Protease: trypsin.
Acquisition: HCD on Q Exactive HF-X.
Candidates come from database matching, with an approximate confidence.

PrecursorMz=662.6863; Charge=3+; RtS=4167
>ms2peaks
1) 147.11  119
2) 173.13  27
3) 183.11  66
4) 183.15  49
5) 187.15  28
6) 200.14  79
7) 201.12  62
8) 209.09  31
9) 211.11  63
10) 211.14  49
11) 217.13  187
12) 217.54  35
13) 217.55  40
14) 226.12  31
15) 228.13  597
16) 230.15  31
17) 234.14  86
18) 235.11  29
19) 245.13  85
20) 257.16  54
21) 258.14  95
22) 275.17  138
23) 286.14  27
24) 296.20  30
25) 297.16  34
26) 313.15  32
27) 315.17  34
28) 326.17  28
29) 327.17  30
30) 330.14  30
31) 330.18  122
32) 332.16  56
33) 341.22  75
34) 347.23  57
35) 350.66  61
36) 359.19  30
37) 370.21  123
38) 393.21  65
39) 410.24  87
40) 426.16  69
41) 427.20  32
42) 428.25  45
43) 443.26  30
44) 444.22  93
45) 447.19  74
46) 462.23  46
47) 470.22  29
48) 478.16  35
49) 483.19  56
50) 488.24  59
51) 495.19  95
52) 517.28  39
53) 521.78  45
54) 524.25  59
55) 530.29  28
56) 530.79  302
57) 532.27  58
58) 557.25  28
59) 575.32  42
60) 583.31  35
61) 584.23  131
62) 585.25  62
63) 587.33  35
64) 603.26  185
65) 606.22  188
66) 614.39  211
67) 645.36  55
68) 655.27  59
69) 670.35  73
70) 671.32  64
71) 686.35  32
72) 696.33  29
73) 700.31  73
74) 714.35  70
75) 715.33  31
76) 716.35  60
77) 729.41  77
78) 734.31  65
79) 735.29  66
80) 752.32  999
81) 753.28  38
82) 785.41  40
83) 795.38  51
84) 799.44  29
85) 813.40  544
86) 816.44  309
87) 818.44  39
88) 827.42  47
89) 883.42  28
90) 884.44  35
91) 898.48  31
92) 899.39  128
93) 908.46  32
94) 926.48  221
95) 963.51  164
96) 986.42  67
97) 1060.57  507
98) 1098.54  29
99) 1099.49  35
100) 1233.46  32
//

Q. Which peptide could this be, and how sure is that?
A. TKEEDPIIPFSDGPIISK, 0.99

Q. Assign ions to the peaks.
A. y1 147.11 | b2 230.15 | y2 234.14 | internal PFS 332.16 | y3 347.23 | b6^2 350.66 | b3 359.19 | internal PFSD 447.19 | b4-H2O 470.22 | b4 488.24 | y10-H2O^2 521.78 | y10^2 530.79 | b5-H2O 585.25 | y11^2 587.33 | b5 603.26 | y6 614.39 | b6 700.31 | y7 729.41 | b7-H2O 795.38 | b7 813.40 | y8 816.44 | a8 898.48 | b8 926.48 | y9 963.51 | y10 1060.57

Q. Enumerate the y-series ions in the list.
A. y1, y2, y3, y6, y7, y8, y9, y10 and y11.

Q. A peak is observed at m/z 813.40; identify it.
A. You are looking at b7 at m/z 813.40, which corresponds to the first 7 residues (TKEEDPI), charge 1+.

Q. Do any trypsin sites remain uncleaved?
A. Yes: after K2 (1 in all).